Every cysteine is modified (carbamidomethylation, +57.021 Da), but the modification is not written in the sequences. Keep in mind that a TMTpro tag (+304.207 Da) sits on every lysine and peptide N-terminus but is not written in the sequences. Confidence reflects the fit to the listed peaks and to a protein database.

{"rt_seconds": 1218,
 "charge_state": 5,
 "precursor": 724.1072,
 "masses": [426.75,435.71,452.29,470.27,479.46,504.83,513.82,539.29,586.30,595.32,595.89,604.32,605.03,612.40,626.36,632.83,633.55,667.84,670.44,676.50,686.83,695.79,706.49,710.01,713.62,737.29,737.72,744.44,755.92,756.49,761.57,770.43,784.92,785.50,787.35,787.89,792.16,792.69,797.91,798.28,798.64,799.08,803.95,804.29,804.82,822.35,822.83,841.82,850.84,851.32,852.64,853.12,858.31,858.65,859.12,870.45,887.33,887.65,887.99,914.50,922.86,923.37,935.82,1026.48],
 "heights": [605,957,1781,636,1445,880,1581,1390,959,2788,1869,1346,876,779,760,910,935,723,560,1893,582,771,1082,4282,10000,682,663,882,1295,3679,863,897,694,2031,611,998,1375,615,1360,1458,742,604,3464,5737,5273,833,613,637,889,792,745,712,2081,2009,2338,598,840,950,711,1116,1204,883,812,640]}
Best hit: GSYGSGGSSYGSGGGSYGSGGGGGGHGSYGSGSSSGGYR
Probability: 99%
Mods: only the fixed ones
Molecular formula: C141[13C]7H211N45[15N]2O60
Share of listed intensity explained: 22%
Backbone bonds with an ion: 12 of 38
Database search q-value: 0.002
Protein: Keratin, type II cytoskeletal 1 (KRT1, P04264)
Species: Homo sapiens
Order not fixed by the main ion series: G1-Y3, G4-S5, S8-Y10, G11-Y17, G18-S19, G21-Y29, G30-S31, G32-S33, G36-R39
Assigned peaks: y4 (452.29), y5 (539.29), b3 (612.40), y6 (626.36), b5 (756.49), y8 (770.43), y29(3+) (804.29), y19(2+) (822.35), y20(2+) (850.84), b7 (870.45), y10 (914.50), y22(2+) (922.86), b9-H2O (1026.48)

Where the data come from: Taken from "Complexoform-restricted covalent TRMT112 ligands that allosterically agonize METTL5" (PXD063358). Taxon: Homo sapiens. Sample conditions: strain: Ramos; material: cells; extract: streptavidin enrichment of probe-labelled proteins (protein-directed ABPP); method: TMT multiplex, MS3, Orbitrap; multiplexed conditions: DMSO or competitors FWG-1A, FWG-1B, FWG-2A, FWG-2B (50 µM, 3 h) followed by alkyne probes FWG-3A, FWG-3B, FWG-4A, FWG-4B (10 µM, 1 h); fraction: 07. The peptides result from digestion with trypsin. Fragmentation: CID. Expect fragment mass errors of up to 0.5 m/z.